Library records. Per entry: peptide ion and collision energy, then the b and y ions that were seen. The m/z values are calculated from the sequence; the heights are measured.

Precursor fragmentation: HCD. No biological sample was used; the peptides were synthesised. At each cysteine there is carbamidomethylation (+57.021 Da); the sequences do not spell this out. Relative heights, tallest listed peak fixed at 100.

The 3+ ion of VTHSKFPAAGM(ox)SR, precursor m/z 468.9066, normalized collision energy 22
add_peak(201.123, 27) "b2"
add_peak(338.182, 18) "b3"
add_peak(350.692, 9) "b6 2+"
add_peak(353.171, 91) "y7 2+"
add_peak(399.219, 18) "b7 2+"
add_peak(426.705, 18) "y8 2+"
add_peak(434.737, 45) "b8 2+"
add_peak(466.208, 36) "y4"
add_peak(470.256, 36) "b9 2+"
add_peak(534.269, 45) "y10 2+"
add_peak(537.245, 55) "y5"
add_peak(553.309, 9) "b5"
add_peak(602.798, 100) "y11 2+"
add_peak(608.282, 27) "y6"
add_peak(653.322, 18) "y12 2+"
add_peak(700.378, 27) "b6"
add_peak(705.335, 27) "y7"

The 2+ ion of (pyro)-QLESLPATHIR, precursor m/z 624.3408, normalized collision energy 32
add_peak(175.119, 4) "y1"
add_peak(225.123, 11) "b2"
add_peak(288.203, 2) "y2"
add_peak(347.703, 22) "y6 2+"
add_peak(354.166, 13) "b3"
add_peak(404.245, 2) "y7 2+"
add_peak(425.262, 4) "y3"
add_peak(441.198, 16) "b4"
add_peak(447.761, 1) "y8 2+"
add_peak(526.310, 5) "y4"
add_peak(597.347, 6) "y5"
add_peak(694.399, 100) "y6"
add_peak(807.484, 4) "y7"
add_peak(894.516, 5) "y8"

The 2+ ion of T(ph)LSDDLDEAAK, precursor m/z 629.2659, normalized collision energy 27
add_peak(147.113, 29) "y1"
add_peak(218.150, 18) "y2"
add_peak(289.187, 17) "y3"
add_peak(295.105, 15) "b2"
add_peak(418.230, 25) "y4"
add_peak(533.257, 29) "y5"
add_peak(646.341, 29) "y6"
add_peak(761.368, 40) "y7"
add_peak(876.395, 33) "y8"
add_peak(963.427, 100) "y9"
add_peak(1076.511, 11) "y10"

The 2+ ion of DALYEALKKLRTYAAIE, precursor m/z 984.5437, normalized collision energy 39
add_peak(148.060, 11) "y1"
add_peak(187.071, 74) "b2"
add_peak(261.145, 11) "y2"
add_peak(300.155, 100) "b3"
add_peak(463.219, 15) "b4"
add_peak(592.261, 13) "b5"
add_peak(651.382, 2) "b11 2+"
add_peak(663.298, 9) "b6"
add_peak(783.438, 1) "b13 2+"
add_peak(818.956, 2) "b14 2+"
add_peak(823.431, 12) "y7"
add_peak(834.970, 2) "y14 2+"
add_peak(854.475, 4) "b15 2+"
add_peak(911.017, 2) "b16 2+"
add_peak(936.515, 20) "y8"
add_peak(1064.610, 36) "y9"
add_peak(1192.705, 30) "y10"
add_peak(1305.789, 17) "y11"
add_peak(1376.826, 14) "y12"
add_peak(1505.869, 3) "y13"

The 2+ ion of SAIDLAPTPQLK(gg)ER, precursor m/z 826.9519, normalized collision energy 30
add_peak(159.076, 4) "b2"
add_peak(175.119, 4) "y1"
add_peak(272.160, 2) "b3"
add_peak(304.162, 2) "y2"
add_peak(387.187, 18) "b4"
add_peak(500.271, 5) "b5"
add_peak(571.309, 3) "b6"
add_peak(577.320, 4) "y9 2+"
add_peak(884.495, 12) "y6"
add_peak(1082.595, 100) "y8"
add_peak(1153.632, 21) "y9"

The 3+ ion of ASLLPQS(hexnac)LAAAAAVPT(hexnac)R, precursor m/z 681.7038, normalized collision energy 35
add_peak(175.119, 25) "y1"
add_peak(272.160, 49) "b3"
add_peak(385.245, 9) "b4"
add_peak(576.299, 100) "y3"
add_peak(675.367, 31) "y4"
add_peak(746.404, 37) "y5"
add_peak(781.407, 11) "y12 2+"
add_peak(817.441, 23) "y6"
add_peak(888.479, 28) "y7"
add_peak(959.516, 26) "y8"
add_peak(1030.553, 27) "y9"
add_peak(1143.637, 7) "y10"

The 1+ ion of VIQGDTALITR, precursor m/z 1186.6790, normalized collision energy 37
add_peak(175.119, 36) "y1"
add_peak(213.160, 7) "b2"
add_peak(276.167, 13) "y2"
add_peak(341.218, 8) "b3"
add_peak(389.251, 9) "y3"
add_peak(502.335, 10) "y4"
add_peak(513.267, 6) "b5"
add_peak(573.372, 12) "y5"
add_peak(614.314, 7) "b6"
add_peak(674.420, 100) "y6"
add_peak(685.352, 23) "b7"
add_peak(798.436, 9) "b8"
add_peak(846.468, 5) "y8"

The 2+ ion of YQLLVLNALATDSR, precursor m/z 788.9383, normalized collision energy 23
add_peak(175.119, 8) "y1"
add_peak(262.151, 39) "y2"
add_peak(292.129, 93) "b2"
add_peak(377.178, 19) "y3"
add_peak(405.213, 74) "b3"
add_peak(478.226, 27) "y4"
add_peak(518.297, 45) "b4"
add_peak(549.263, 39) "y5"
add_peak(617.366, 44) "b5"
add_peak(643.377, 14) "y12 2+"
add_peak(662.347, 32) "y6"
add_peak(707.407, 6) "y13 2+"
add_peak(730.450, 20) "b6"
add_peak(733.384, 21) "y7"
add_peak(844.493, 6) "b7"
add_peak(847.427, 60) "y8"
add_peak(915.530, 10) "b8"
add_peak(960.511, 100) "y9"
add_peak(1028.614, 10) "b9"
add_peak(1059.579, 72) "y10"
add_peak(1099.651, 7) "b10"
add_peak(1172.663, 48) "y11"
add_peak(1285.747, 47) "y12"

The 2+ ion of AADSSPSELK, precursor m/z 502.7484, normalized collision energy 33
add_peak(143.081, 52) "b2"
add_peak(147.113, 7) "y1"
add_peak(258.108, 20) "b3"
add_peak(260.197, 13) "y2"
add_peak(287.166, 4) "y5 2+"
add_peak(345.140, 3) "b4"
add_peak(389.239, 4) "y3"
add_peak(476.271, 8) "y4"
add_peak(573.324, 69) "y5"
add_peak(660.356, 33) "y6"
add_peak(747.388, 47) "y7"
add_peak(862.415, 100) "y8"
add_peak(933.452, 15) "y9"

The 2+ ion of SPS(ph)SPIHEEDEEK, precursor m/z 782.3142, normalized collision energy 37
add_peak(147.113, 48) "y1"
add_peak(185.092, 16) "b2"
add_peak(276.155, 38) "y2"
add_peak(352.090, 4) "b3"
add_peak(405.198, 15) "y3"
add_peak(458.188, 19) "y7 2+"
add_peak(514.730, 8) "y8 2+"
add_peak(520.225, 21) "y4"
add_peak(563.257, 25) "y9 2+"
add_peak(606.773, 27) "y10 2+"
add_peak(649.268, 26) "y5"
add_peak(778.310, 58) "y6"
add_peak(915.369, 100) "y7"
add_peak(1028.453, 19) "y8"
add_peak(1125.506, 81) "y9"
add_peak(1212.538, 43) "y10"

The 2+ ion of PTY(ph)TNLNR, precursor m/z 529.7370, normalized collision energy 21
add_peak(175.119, 22) "y1"
add_peak(199.108, 45) "b2"
add_peak(289.162, 19) "y2"
add_peak(402.246, 13) "y3"
add_peak(442.137, 22) "b3"
add_peak(481.211, 46) "y7 2+"
add_peak(516.289, 16) "y4"
add_peak(543.185, 9) "b4"
add_peak(617.337, 34) "y5"
add_peak(657.228, 7) "b5"
add_peak(770.312, 13) "b6"
add_peak(860.366, 100) "y6"
add_peak(884.355, 12) "b7"
add_peak(961.414, 85) "y7"